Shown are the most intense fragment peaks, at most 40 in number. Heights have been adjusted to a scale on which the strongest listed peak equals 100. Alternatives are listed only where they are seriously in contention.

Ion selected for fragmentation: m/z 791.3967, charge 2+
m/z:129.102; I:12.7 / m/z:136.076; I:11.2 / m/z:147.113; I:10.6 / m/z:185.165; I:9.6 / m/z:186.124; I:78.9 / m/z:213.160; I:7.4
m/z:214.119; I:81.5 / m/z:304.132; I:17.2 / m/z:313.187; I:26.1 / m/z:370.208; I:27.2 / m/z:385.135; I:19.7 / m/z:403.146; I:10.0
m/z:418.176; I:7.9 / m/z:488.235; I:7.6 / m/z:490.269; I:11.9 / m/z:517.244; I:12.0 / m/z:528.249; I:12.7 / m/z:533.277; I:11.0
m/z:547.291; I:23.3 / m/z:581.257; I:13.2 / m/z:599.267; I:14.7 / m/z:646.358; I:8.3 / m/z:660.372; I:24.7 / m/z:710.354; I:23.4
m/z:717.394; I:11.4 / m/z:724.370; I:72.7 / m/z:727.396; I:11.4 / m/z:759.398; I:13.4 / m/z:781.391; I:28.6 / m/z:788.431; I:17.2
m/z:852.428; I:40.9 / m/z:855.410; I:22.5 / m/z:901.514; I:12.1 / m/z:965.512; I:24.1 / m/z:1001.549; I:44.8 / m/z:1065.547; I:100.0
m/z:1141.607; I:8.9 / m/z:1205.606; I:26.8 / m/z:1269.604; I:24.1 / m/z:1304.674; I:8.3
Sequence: NVVGM(ox)PLMPVYM(ox)AK
ID confidence: 99%
Mods: oxidation on M5 and oxidation on M12 | Monoisotopic mass: 1580.7765 Da | Share of listed intensity explained: 70% | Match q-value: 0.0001 | Measured neutral mass: 1580.779 Da | Residues whose order the peaks leave open: N1-V2, P6-L7, P9-V10, Y11-A13
Peak annotations: {"y9": 1065.547, "b2": 214.119, "a2": 186.124, "y6": 724.370, "y9-CH4SO": 1001.549, "b4": 370.208, "y11-CH4SO": 1205.606, "b3": 313.187, "y6-CH4SO": 660.372, "y11": 1269.604, "b7-NH3": 710.354, "y7": 855.410, "VGM(ox) internal": 304.132, "p-CH4SO^2": 759.398, "y1-H2O": 129.102, "y4": 528.249, "b5": 517.244, "Imm-Y": 136.076, "y9^2": 533.277, "y1": 147.113, "y12-CH4SO": 1304.674}

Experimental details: Cleaved with trypsin. Acquisition: HCD on Orbitrap Exploris 480.